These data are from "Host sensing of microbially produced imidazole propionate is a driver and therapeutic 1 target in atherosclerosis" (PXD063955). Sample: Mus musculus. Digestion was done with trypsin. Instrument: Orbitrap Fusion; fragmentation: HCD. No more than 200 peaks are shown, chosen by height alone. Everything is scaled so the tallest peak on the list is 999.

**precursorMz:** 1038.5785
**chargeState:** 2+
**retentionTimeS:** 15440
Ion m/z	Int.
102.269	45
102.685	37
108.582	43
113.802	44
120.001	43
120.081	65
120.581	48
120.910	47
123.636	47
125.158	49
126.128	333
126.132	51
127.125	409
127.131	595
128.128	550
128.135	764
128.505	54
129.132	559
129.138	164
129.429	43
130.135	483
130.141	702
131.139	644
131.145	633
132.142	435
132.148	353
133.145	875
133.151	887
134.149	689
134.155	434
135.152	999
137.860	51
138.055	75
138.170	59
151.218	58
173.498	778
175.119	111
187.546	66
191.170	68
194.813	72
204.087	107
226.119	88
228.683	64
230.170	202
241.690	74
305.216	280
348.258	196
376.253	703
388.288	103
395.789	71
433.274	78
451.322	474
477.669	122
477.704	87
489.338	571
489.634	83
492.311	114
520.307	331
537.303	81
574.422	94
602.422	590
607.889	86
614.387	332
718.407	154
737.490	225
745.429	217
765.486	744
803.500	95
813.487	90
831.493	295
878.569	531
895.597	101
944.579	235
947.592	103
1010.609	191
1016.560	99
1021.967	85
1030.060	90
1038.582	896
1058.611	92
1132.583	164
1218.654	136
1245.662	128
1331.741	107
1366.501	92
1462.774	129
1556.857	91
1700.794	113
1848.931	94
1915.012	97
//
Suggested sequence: [TMTpro]-AGSPTLLNC[Carbamidomethyl]LMYK[TMTpro]
Reliability: 99%
Competing matches: -
Elemental formula: C80[13C]14H156N18[15N]4O25S2
Precursor mass error: +1.0 ppm
Intensity explained: 70%
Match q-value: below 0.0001
Source protein: Dolichyl-diphosphooligosaccharide--protein glycosyltransferase subunit STT3B (Stt3b, Q3TDQ1)
Taxon: Mus musculus
Precursor neutral mass: 2075.142 Da
Fragment assignments: reporter ion at 126.128, reporter ion at 126.132, reporter ion at 127.125, reporter ion at 127.131, reporter ion at 128.128, reporter ion at 128.135, reporter ion at 129.132, reporter ion at 129.138, reporter ion at 130.135, reporter ion at 130.141, reporter ion at 131.139, reporter ion at 131.145, reporter ion at 132.142, reporter ion at 132.148, reporter ion at 133.145, reporter ion at 133.151, reporter ion at 134.149, reporter ion at 134.155, reporter ion at 135.152, tag ion at 305.216, a_1 at 348.258, b_1 at 376.253, b_2 at 433.274, y_1 at 451.322, a_3 at 492.311, b_3 at 520.307, y_2 at 614.387, b_5 at 718.407, y_3 at 745.429, a_6 at 803.500, b_6-H2O at 813.487, b_6 at 831.493, b_7 at 944.579, parent-NH3++ at 1030.060, parent++ at 1038.582, b_8 at 1058.611, y_6 at 1132.583, b_9 at 1218.654, y_7 at 1245.662, b_10 at 1331.741, b_11 at 1462.774, y_10 at 1556.857